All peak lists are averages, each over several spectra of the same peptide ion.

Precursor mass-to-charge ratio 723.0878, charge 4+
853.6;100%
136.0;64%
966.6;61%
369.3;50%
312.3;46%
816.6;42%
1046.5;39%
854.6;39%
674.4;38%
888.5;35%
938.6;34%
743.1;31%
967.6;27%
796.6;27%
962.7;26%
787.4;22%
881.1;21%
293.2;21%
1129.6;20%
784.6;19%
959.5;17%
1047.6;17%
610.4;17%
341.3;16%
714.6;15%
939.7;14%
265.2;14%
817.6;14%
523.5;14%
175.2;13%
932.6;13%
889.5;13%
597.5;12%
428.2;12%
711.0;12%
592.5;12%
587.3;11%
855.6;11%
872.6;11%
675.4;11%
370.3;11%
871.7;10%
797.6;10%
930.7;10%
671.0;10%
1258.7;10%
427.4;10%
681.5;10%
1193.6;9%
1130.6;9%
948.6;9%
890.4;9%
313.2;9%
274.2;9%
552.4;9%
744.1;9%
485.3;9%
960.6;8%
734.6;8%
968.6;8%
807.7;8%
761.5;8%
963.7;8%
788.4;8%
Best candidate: RVIPGSADGLYEFGSFM[Oxidation]SATLSC[Carbamidomethyl]DHR
Confidence: 0.99
Theoretical neutral mass: 2888.3222 Da
Matched intensity: 77%
Bonds covered: 20 of 25
Order taken from the database: R1-I3, P4-S6, C23-D24
Identified fragments:
853.6;100% <b9>
136.0;64% <immonium Y>
966.6;61% <b10>
369.3;50% <b3>
312.3;46% <y2>
816.6;42% <y14++>
1046.5;39% <y9>
854.6;39% <b9 iso1>
674.4;38% <y5>
888.5;35% <y7>
938.6;34% <a10>
743.1;31% <y13++>
967.6;27% <b10 iso1>
796.6;27% <b8>
962.7;26% <y16++>
787.4;22% <y6>
881.1;21% <y15++>
293.2;21% <?>
1129.6;20% <b11>
784.6;19% <?>
959.5;17% <y8>
1047.6;17% <?>
610.4;17% <b6>
341.3;16% <a3 or b7++>
714.6;15% <y12++>
939.7;14% <?>
265.2;14% <?>
817.6;14% <?>
523.5;14% <?>
175.2;13% <y1>
932.6;13% <?>
889.5;13% <y7 iso1>
597.5;12% <y10++>
428.2;12% <?>
711.0;12% <?>
592.5;12% <b6-H2O>
587.3;11% <y4>
855.6;11% <?>
872.6;11% <?>
675.4;11% <y5 iso1>
370.3;11% <b3 iso1>
871.7;10% <?>
797.6;10% <b8 iso1>
930.7;10% <?>
671.0;10% <y11++>
1258.7;10% <b12>
427.4;10% <b9++ or y3>
681.5;10% <b7>
1193.6;9% <y10>
1130.6;9% <b11 iso1>
948.6;9% <b10-H2O>
890.4;9% <?>
313.2;9% <?>
274.2;9% <?>
552.4;9% <?>
744.1;9% <?>
485.3;9% <?>
960.6;8% <y8 iso1>
734.6;8% <?>
968.6;8% <?>
807.7;8% <?>
761.5;8% <?>
963.7;8% <?>
788.4;8% <y6 iso1>

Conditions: Origin (species): Zea mays. Fragment ions were generated by HCD. Low-resolution MS/MS; allow 0.5 m/z on fragment masses.